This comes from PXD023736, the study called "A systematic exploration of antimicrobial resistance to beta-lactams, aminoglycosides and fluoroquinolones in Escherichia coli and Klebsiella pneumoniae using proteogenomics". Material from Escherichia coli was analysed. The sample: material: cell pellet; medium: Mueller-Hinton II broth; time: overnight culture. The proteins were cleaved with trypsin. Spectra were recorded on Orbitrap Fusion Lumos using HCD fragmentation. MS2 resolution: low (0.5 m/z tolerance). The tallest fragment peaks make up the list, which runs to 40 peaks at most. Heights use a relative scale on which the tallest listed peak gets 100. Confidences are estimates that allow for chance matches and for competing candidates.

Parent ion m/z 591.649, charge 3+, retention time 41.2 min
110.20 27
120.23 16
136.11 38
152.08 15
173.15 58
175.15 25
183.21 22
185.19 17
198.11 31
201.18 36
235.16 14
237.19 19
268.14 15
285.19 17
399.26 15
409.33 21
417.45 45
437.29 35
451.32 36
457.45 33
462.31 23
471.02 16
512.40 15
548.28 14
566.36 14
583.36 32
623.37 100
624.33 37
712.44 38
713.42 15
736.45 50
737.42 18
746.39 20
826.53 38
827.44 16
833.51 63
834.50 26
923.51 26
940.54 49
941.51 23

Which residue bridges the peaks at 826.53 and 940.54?
Measured gap 114.01 versus residue mass 114.04: a match to asparagine (N).

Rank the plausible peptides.
LRELAENNPLGDYLR, 0.99

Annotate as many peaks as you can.
imm Y = 136.11 | y1 = 175.15 | b3 = 399.26 | y7^2 = 417.45 | y3 = 451.32 | b8^2 = 471.02 | b4 = 512.40 | y4-H2O = 548.28 | y4 = 566.36 | b5 = 583.36 | y5 = 623.37 | y5 isotope = 624.33 | b6 = 712.44 | b6 isotope = 713.42 | y6 = 736.45 | y6 isotope = 737.42 | b7 = 826.53 | b7 isotope = 827.44 | y7 = 833.51 | y7 isotope = 834.50 | b8-NH3 = 923.51 | b8 = 940.54 | b8 isotope = 941.51

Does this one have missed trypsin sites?
1 found, after R2.

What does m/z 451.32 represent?
mz=451.32; ion=y3; description=the last 3 residues (YLR), charge 1+

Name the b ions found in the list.
b3, b4, b5, b6, b7 and b8.

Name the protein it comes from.
Protein FdhE (fdhE, Q8X8B9), residues 41 to 55.